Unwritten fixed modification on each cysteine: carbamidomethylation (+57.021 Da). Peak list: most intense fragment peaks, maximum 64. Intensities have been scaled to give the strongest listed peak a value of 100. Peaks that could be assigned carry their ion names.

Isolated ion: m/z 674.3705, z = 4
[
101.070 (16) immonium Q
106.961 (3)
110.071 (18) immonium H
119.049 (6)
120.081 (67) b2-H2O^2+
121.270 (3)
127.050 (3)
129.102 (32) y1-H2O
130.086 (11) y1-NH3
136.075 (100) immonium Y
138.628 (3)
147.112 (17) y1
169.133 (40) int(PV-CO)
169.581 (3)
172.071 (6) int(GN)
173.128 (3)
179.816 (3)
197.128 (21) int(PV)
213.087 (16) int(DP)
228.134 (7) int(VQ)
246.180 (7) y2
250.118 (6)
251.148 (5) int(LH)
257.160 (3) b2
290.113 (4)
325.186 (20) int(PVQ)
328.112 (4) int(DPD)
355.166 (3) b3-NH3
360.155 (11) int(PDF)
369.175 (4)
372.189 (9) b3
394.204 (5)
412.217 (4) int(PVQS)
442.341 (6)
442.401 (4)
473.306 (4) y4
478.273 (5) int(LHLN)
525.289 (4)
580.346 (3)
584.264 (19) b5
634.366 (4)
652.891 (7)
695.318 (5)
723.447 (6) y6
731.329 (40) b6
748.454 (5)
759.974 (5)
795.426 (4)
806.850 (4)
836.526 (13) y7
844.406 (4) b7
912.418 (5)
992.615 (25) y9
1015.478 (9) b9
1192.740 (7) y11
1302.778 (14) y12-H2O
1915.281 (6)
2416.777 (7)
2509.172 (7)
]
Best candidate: KQDPDFLGNYPVQSLGVLHLNIVK
Confidence: 0.99
Other possibilities: none close
Modifications: none
Molecular formula: C124H196N32O35
Calculated monoisotopic mass: 2693.4541 Da
Share of listed intensity explained: 82%
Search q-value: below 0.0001
From protein: Lipoprotein (HMPREF9195_01508, A0AA87NQS1)
Residues the ladder does not order: K1-Q2, P4-D5, G8-N9, Y10-Q13, S14-L15, G16-V17, H19-L20, N21-I22

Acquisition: Sample conditions: material: cell pellet. Protein cleavage by trypsin. For these measurements the instrument was Q Exactive.